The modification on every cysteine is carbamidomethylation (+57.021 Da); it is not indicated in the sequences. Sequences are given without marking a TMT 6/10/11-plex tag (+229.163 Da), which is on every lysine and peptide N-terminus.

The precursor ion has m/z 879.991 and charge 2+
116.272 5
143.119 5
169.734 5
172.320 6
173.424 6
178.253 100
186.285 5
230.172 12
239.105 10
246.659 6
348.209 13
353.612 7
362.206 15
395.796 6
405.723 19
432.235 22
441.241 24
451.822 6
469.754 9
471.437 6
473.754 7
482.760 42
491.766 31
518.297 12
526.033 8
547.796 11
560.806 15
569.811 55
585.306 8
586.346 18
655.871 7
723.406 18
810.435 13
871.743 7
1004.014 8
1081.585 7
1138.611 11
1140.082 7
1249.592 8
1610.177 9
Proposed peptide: LQDHSATVGVIGLGY
Conf.: 99%
Next best: none
Molecular formula: C76[13C]4H128N19[15N]O24; Backbone bonds with an ion: 7 of 14; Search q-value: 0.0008; Protein: Nucleotide sugar dehydrogenase (Dhaf_4504, B8FWK7); Protein positions: 22-36; Order not fixed by the main ion series: L1-D3, A6-T7, V10-L13, G14-Y15
Marked peaks: b9^2 = 569.81; b7-H2O^2 = 482.76; b7^2 = 491.77; b4 = 723.41; b3 = 586.35; b9-H2O^2 = 560.81; b5 = 810.44; intact tag = 230.17; b9 = 1138.61; y2 = 239.11; b8 = 1081.59

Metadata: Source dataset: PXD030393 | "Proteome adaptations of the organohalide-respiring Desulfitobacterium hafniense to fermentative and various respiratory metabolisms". The sample was prepared from Desulfitobacterium hafniense DCB-2. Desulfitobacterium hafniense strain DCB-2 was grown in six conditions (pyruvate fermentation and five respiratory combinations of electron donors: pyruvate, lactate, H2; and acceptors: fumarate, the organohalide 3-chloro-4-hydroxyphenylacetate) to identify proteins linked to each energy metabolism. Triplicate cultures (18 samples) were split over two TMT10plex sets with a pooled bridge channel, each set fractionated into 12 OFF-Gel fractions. Recorded for this sample: strain: DCB-2; material: cells; extract: OFF-Gel peptide fraction; fraction: 03. Digestion enzyme: trypsin. Fragmentation was carried out by HCD, with Orbitrap Fusion Lumos as the instrument.